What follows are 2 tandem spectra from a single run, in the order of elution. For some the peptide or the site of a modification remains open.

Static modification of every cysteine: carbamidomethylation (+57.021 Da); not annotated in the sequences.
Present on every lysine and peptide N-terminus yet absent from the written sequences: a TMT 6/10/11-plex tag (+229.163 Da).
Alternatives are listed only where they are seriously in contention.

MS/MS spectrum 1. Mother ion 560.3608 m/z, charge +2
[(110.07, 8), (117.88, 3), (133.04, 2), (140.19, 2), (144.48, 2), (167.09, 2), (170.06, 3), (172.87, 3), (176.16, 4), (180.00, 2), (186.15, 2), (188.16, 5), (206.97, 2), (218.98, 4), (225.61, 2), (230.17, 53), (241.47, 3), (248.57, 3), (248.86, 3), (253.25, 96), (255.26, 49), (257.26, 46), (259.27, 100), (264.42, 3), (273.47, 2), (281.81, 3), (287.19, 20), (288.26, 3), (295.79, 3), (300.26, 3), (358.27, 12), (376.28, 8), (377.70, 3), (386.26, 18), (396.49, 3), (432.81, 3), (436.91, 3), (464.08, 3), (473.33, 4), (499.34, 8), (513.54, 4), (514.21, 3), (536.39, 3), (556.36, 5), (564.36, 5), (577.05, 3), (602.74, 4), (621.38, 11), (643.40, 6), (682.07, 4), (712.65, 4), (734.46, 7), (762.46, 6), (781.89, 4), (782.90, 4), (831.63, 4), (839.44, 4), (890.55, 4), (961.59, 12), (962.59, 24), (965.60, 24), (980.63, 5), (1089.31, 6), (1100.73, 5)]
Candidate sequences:
1) GVLGSTK - high, 90%
Modified residues: only the fixed ones
Protein match: Reelin domain-containing protein (MGAL_10B083795, A0A8B6CT43)
Location: 72-78
Fragment annotation:
376.28: y1
564.36: y3
621.38: y4
734.46: y5
287.19: b1
386.26: b2
499.34: b3
556.36: b4
643.40: b5
358.27: a2
230.17: whole tag

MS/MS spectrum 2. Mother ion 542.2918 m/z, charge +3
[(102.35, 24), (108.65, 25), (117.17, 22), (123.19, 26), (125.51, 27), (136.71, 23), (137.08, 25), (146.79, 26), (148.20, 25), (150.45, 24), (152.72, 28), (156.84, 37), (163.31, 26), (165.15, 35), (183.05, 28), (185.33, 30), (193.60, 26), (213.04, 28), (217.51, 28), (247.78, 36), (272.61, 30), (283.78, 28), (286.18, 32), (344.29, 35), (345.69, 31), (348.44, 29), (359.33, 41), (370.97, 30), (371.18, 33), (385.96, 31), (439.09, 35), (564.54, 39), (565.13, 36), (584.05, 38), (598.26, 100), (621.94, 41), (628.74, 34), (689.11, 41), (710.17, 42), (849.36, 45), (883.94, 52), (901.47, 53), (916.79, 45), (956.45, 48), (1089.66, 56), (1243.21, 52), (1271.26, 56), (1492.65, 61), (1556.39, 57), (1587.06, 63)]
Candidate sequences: none found

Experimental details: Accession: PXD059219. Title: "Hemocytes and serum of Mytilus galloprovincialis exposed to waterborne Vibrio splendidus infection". The material is from Mytilus galloprovincialis. Hemolymph pools centrifuged into hemocytes and serum; urea/thiourea/CHAPS lysis, acetone precipitation, TCEP/IAA, trypsin digestion; TMT-10plex labelling (5 control, 5 infected), high-pH reversed-phase fractionation into 8 fractions; nanoLC-MS/MS on LTQ-Orbitrap Elite. Sample conditions: run type: fraction series; material: hemocytes; tmt mix: 5 control and 5 Vibrio splendidus infected pools; fraction: high pH fraction 7. The protease here was trypsin. MS used: LTQ Orbitrap Elite.